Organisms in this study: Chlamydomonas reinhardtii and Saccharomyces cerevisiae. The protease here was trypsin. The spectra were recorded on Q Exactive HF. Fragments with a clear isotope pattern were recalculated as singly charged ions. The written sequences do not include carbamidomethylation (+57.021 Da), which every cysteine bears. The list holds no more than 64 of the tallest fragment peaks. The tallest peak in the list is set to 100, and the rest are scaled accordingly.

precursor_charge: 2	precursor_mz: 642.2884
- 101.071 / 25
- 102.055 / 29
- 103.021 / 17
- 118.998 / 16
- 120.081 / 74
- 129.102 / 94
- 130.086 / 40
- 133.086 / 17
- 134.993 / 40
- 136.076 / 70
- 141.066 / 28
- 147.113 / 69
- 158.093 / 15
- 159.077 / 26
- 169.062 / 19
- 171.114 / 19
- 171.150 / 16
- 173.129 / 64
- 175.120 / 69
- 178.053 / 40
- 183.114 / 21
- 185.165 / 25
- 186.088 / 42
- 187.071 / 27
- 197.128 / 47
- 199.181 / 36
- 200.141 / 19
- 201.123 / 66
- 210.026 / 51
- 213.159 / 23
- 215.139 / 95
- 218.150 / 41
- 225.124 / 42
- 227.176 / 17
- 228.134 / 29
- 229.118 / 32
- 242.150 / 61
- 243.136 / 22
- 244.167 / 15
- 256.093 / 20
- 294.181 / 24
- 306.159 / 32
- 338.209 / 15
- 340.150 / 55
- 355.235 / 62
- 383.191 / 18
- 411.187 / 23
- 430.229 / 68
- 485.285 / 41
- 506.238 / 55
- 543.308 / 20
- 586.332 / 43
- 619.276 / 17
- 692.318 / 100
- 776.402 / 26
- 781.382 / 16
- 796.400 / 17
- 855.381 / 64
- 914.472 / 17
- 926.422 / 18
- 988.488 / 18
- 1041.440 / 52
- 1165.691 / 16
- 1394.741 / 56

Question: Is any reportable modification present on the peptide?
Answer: Modifications to report: none.

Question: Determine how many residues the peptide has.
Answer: A total of 10 residues.

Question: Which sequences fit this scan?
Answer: ELDAYWAEMR (confident, 99%)

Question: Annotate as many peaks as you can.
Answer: 102.055 = a1, 136.076 = imm Y, 158.093 = y1-NH3, 175.120 = y1, 215.139 = a2, 225.124 = b2-H2O, 243.136 = b2, 306.159 = y2, 340.150 = b3-H2O, 411.187 = b4-H2O, 506.238 = y4, 692.318 = y5, 855.381 = y6, 926.422 = y7, 1041.440 = y8

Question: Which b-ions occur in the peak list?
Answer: b2.

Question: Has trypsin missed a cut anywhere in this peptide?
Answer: No, none.

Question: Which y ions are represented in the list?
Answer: y1, y2, y4, y5, y6, y7 and y8.

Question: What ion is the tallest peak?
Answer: mz=692.318; ion=y5; description=the last 5 residues (WAEMR), charge 1+